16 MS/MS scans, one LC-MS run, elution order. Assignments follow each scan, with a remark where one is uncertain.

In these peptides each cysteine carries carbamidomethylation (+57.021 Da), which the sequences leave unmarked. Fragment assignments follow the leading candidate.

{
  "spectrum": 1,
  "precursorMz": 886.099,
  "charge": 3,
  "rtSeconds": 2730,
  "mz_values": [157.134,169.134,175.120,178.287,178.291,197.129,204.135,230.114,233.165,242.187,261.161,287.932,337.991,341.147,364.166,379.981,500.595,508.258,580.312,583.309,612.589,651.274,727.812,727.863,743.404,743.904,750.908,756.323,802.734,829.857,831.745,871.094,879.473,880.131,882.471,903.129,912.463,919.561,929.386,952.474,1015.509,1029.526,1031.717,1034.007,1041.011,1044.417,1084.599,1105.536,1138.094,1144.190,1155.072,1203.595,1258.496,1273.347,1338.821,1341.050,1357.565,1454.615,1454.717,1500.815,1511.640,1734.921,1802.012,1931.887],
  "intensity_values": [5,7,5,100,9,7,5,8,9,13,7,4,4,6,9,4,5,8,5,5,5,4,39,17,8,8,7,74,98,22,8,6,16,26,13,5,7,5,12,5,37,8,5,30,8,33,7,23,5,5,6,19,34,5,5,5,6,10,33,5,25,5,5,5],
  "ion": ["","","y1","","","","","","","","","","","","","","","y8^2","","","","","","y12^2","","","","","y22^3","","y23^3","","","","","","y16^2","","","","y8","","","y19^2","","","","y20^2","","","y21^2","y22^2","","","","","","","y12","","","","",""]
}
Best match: YSPVE(+14.02)GADANALPDQVPEEVKEER (35%); alternatively YSPVEGAD(+14.02)ANALPDQVPEEVKEER (5%); alternatively something unlisted (60%)
Localization is not certain.

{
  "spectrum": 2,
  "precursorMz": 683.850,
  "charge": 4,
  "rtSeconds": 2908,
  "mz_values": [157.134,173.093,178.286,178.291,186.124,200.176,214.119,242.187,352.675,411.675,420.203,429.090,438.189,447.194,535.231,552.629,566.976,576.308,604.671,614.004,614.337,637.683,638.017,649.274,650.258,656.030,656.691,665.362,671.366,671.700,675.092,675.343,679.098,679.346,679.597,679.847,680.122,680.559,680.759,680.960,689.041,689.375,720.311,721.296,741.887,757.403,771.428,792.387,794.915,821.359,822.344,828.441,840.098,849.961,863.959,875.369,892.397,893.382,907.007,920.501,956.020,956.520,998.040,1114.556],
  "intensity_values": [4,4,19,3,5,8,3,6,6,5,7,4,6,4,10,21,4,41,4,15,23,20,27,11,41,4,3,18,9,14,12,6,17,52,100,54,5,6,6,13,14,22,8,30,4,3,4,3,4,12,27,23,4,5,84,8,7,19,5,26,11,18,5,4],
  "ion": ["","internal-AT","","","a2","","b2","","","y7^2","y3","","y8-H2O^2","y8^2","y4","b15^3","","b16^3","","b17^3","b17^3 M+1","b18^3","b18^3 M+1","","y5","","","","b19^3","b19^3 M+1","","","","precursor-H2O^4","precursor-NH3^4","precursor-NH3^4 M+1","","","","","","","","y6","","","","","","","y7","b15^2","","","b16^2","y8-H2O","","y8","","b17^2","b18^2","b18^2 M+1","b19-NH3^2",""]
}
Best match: NVKPVHQMLHSVGLDALATAN(+0.98)DMNR (85%); alternatively something unlisted (15%)
Bonds covered: 9 of 24

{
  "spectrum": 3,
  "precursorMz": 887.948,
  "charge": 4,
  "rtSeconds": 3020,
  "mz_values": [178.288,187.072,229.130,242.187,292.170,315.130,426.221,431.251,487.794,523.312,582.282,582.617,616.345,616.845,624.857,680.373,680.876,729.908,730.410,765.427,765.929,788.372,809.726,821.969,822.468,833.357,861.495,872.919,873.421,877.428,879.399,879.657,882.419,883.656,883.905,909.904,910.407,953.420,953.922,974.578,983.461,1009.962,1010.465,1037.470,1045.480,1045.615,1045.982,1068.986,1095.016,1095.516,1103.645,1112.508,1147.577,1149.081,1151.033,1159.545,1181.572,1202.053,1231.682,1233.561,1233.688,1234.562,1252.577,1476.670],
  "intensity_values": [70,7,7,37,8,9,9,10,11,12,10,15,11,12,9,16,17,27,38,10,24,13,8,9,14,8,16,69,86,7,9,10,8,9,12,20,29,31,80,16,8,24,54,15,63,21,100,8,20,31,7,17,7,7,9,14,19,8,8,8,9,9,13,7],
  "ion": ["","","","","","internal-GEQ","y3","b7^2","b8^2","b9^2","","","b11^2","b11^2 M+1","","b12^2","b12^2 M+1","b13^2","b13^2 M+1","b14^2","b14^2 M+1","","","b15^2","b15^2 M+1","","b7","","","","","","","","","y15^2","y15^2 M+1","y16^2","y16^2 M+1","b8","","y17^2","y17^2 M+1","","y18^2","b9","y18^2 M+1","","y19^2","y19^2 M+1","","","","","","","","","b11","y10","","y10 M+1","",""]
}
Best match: ILHIQQQLAGEQVALSDEVNQSEQTTNFHNR with an M+1 precursor (90%)
Bonds covered: 11 of 30

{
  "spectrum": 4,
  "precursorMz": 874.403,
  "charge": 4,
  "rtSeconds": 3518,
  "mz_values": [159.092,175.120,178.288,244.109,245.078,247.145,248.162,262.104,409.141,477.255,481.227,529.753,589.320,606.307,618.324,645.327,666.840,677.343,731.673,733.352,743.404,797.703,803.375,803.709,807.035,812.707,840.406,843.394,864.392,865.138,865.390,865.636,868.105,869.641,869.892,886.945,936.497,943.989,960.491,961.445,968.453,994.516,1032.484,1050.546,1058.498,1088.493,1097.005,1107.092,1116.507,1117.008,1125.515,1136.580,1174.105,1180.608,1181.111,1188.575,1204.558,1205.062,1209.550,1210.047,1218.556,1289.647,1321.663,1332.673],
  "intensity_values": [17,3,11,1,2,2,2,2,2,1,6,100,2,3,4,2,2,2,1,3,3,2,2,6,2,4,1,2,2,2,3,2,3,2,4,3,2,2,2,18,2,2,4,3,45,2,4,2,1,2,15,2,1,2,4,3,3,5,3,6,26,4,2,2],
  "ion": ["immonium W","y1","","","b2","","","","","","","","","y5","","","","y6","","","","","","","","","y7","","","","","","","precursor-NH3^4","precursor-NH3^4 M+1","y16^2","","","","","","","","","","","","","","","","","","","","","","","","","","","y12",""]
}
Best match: EDGDYHNWTGCGNTLNLSHPAVVDYASACLR with an M+2 precursor (45%); alternatively EDGDYHNWTGCGN(+0.98)TLNLSHPAVVDYASACLR with an M+1 precursor (10%); alternatively something unlisted (45%)
Deamidation and a 13C precursor both add about 1 Da.

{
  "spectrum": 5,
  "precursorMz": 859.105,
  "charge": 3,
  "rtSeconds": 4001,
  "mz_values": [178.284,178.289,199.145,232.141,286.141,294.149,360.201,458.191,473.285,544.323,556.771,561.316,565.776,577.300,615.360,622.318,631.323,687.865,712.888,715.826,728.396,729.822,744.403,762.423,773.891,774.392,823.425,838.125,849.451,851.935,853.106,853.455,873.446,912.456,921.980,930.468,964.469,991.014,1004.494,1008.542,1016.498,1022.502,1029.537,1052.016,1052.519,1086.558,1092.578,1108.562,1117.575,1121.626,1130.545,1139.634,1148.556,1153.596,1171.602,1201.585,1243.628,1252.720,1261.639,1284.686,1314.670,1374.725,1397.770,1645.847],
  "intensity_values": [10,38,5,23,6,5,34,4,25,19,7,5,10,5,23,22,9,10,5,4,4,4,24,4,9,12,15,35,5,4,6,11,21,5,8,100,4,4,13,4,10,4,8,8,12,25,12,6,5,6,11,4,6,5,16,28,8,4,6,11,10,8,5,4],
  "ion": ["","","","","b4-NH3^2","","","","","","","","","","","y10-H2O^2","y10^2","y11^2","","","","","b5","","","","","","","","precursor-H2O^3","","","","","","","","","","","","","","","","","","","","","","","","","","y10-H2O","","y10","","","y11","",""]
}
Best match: WSKWRPSLCICQQE(+14.02)SLVIDR (20%); alternatively WSKWRPSLCICQQESLVID(+14.02)R (5%); alternatively something unlisted (75%)
Localization is not certain.

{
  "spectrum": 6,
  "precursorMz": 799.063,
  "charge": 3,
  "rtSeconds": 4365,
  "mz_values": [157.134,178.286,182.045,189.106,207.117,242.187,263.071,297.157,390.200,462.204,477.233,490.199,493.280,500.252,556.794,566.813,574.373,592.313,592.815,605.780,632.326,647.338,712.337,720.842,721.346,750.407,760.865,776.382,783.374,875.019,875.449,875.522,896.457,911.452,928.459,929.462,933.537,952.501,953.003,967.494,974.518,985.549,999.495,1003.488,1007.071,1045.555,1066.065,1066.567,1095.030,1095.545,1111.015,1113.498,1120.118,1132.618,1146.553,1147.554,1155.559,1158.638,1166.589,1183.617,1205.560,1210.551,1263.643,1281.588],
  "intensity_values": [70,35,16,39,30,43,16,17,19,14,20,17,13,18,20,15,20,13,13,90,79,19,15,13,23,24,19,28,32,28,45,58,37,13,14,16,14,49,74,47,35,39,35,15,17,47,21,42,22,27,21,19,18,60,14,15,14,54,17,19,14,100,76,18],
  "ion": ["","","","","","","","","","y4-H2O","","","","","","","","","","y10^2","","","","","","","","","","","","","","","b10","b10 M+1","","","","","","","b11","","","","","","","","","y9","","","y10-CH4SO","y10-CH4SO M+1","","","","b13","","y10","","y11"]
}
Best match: ELAGVAGCAVAIAPPEMYIDM(+15.99)AK with an M+2 precursor (55%); alternatively ELAGVAGCAVAIAPPEM(+15.99)YIDMAK with an M+2 precursor (35%)
Localization is not certain.

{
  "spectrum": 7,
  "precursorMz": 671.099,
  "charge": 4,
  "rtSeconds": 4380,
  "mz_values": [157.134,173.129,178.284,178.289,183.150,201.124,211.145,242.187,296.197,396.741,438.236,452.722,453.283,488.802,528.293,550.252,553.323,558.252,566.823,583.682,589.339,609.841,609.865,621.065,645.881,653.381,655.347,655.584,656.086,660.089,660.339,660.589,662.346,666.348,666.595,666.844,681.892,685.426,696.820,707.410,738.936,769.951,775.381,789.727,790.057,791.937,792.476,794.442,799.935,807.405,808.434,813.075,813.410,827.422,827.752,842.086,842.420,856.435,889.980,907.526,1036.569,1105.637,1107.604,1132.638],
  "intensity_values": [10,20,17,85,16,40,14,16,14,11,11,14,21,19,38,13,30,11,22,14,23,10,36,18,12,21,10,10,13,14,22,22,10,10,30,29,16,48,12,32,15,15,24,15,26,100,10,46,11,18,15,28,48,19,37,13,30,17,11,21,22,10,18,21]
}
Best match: none found

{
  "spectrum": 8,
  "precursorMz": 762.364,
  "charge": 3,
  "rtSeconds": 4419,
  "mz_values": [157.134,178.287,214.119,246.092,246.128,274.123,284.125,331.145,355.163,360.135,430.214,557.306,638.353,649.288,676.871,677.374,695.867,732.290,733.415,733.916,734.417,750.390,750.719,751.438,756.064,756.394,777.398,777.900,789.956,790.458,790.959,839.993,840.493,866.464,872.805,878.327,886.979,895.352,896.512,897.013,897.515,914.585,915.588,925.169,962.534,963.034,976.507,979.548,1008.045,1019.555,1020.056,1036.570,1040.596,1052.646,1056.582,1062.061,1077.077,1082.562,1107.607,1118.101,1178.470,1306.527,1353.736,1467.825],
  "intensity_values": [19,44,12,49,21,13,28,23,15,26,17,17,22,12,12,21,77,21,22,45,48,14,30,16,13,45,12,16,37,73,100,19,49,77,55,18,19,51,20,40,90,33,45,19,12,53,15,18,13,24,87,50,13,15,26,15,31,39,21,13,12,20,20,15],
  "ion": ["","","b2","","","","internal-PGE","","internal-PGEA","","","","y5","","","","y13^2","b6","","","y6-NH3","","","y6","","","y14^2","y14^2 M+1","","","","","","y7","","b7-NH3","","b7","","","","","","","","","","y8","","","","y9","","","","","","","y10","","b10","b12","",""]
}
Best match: VNE(+14.02)DEMYPGEAGIDIYNLTK (15%); alternatively VNEDE(+14.02)MYPGEAGIDIYNLTK (15%); alternatively VNED(+14.02)EMYPGEAGIDIYNLTK (5%); alternatively something unlisted (65%)
Localization is not certain.

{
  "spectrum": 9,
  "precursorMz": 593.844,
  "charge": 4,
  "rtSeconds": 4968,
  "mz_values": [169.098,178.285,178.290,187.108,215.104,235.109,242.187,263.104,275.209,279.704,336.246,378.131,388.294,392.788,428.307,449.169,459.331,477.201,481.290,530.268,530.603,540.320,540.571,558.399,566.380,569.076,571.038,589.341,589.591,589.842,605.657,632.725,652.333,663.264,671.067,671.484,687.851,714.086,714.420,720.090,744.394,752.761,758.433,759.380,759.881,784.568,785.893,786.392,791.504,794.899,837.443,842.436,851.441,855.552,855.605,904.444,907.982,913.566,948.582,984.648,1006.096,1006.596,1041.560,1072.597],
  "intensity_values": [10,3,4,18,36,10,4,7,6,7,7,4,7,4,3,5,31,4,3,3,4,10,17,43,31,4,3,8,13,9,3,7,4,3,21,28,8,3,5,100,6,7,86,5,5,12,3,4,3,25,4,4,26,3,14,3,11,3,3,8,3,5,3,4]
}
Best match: none found

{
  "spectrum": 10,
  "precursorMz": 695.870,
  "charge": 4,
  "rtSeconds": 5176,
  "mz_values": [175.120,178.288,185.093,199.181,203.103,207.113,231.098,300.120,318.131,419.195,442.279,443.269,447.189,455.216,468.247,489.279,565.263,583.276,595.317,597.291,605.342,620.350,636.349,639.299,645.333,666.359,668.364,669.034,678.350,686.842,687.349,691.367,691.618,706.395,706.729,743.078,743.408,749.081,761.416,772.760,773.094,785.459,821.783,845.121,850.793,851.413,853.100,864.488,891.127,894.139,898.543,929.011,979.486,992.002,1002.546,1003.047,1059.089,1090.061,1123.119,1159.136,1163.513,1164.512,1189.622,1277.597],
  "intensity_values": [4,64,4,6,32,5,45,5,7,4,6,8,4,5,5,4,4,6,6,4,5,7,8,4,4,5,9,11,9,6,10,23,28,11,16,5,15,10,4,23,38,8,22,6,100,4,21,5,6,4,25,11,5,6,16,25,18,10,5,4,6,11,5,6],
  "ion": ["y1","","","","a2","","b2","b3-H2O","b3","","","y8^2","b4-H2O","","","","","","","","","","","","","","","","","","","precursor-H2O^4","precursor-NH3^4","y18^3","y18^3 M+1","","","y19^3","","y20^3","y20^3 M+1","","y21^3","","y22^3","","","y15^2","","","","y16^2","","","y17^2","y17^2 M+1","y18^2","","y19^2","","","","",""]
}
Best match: TESFAQLFEESLKE(+14.02)IETRPGSIVR (10%); alternatively TESFAQLFEESLKEIE(+14.02)TRPGSIVR (10%); alternatively TESFAQLFEE(+14.02)SLKEIETRPGSIVR (10%); alternatively something unlisted (70%)
Localization is not certain.

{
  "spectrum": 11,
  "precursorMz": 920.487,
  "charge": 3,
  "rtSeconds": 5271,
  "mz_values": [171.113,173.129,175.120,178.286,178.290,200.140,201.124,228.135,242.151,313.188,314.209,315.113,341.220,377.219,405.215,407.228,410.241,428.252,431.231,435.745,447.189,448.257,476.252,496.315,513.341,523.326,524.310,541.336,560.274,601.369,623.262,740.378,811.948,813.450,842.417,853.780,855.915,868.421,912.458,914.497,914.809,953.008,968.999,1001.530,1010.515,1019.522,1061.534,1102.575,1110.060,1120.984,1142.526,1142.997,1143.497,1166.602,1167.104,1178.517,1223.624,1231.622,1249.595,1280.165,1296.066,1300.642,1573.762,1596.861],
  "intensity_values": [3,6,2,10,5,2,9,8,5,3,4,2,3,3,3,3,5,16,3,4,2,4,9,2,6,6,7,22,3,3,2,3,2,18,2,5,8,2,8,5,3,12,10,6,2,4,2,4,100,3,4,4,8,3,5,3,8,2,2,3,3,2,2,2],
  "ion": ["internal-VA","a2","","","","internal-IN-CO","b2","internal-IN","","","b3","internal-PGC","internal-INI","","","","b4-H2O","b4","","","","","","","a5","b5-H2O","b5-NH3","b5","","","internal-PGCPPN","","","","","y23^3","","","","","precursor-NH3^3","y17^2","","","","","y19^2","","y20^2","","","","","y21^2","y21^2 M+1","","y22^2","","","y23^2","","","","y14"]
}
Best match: TVINIPGCPPNPHNFLATVAHIITY (90%)
Bonds covered: 7 of 24

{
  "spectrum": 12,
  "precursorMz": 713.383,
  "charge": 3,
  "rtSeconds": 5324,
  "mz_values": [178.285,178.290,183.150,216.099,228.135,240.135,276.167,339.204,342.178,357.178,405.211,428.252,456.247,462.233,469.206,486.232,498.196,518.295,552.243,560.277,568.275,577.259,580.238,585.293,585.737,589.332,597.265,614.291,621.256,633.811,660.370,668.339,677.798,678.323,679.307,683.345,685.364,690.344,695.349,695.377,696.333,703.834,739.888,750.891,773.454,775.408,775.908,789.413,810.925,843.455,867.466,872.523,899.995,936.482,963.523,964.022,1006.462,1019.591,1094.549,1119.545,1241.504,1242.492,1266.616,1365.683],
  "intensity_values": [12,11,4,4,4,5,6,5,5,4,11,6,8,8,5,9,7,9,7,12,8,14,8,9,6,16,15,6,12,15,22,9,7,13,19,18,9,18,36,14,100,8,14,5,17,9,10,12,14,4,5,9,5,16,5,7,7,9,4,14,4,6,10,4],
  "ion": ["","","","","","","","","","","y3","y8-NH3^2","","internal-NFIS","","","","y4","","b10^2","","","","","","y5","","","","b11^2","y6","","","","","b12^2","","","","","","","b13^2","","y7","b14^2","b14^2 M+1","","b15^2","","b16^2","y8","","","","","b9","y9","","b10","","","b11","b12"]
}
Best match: RGDNFISSELFVLAALE(+14.02)SR (50%); alternatively RGDNFISSELFVLAALESR(+14.02) (40%)
Localization is not certain.

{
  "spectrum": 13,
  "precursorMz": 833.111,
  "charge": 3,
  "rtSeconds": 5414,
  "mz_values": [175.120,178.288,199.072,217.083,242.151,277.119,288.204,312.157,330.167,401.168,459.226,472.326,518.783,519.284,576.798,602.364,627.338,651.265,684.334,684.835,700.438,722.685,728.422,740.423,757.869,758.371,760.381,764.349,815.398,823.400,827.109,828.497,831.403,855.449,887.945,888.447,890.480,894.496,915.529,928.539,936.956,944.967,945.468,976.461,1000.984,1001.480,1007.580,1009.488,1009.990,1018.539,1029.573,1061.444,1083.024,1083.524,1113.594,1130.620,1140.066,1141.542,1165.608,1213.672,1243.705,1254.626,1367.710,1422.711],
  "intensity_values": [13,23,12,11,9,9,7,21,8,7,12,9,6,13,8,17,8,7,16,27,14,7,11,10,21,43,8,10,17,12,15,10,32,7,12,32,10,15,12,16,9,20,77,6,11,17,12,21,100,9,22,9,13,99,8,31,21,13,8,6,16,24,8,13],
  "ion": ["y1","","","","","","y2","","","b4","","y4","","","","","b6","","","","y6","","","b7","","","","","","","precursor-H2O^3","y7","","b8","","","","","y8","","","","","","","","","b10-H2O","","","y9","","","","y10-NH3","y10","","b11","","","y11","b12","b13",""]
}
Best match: AEGE(+14.02)ILLDGDNILTNSQDIALLR (85%); alternatively AE(+14.02)GEILLDGDNILTNSQDIALLR (5%)
Localization is not certain.
Bonds covered: 14 of 22

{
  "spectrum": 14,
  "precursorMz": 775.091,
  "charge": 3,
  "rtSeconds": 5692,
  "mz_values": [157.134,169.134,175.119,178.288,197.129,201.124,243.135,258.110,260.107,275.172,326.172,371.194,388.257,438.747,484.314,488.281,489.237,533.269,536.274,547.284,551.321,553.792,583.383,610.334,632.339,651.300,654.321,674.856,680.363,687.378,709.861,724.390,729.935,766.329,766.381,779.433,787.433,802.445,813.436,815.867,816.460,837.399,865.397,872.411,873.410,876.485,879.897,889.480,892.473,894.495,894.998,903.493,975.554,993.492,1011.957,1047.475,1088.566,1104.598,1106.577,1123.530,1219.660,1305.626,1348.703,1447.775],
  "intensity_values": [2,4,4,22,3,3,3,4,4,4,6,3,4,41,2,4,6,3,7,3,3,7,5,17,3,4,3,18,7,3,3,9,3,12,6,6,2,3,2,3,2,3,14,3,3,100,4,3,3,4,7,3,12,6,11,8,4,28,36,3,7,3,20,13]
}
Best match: unassigned

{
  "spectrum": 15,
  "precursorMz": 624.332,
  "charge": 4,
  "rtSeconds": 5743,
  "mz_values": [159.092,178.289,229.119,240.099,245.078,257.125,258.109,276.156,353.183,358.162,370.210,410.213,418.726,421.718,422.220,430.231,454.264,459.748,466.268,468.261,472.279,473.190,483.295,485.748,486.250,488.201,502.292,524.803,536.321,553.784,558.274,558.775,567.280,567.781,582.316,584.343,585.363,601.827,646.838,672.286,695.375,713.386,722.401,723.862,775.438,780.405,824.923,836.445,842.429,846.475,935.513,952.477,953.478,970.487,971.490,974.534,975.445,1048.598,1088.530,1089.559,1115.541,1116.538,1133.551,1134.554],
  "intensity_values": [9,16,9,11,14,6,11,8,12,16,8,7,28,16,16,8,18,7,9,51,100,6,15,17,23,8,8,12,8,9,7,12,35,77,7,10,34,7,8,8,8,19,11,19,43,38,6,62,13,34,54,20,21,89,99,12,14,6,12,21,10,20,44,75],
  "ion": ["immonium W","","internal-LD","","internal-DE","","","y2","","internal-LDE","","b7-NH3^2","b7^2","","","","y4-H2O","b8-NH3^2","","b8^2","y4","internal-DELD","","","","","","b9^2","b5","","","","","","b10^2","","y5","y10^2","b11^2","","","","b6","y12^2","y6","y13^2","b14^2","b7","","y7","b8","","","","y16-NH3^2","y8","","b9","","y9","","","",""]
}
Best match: AIHTLWNVLDELDQAW(+3.99)LPVEK (90%)
Bonds covered: 14 of 20

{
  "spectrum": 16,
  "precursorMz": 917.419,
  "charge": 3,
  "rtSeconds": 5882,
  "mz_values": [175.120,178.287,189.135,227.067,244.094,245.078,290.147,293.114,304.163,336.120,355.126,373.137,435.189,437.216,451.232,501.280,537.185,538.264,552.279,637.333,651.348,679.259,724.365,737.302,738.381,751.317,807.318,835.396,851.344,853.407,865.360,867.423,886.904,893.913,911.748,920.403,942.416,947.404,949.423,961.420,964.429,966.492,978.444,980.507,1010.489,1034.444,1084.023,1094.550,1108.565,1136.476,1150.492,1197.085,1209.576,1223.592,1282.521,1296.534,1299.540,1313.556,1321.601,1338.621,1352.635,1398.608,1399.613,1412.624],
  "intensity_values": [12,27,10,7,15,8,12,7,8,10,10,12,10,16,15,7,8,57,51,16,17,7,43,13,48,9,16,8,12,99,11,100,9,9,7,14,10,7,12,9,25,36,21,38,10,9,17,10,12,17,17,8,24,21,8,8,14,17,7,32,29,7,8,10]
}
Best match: none found

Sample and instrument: Source species: Escherichia coli. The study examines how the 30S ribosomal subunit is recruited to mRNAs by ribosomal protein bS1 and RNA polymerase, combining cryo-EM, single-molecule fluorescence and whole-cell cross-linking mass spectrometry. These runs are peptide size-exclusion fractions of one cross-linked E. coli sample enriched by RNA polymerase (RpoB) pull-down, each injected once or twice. Recorded for this sample: fraction: peptide SEC fraction 7. Peptides were produced with trypsin as the protease. The peptide ions were fragmented by HCD; the mass spectrometer was Orbitrap Fusion Lumos.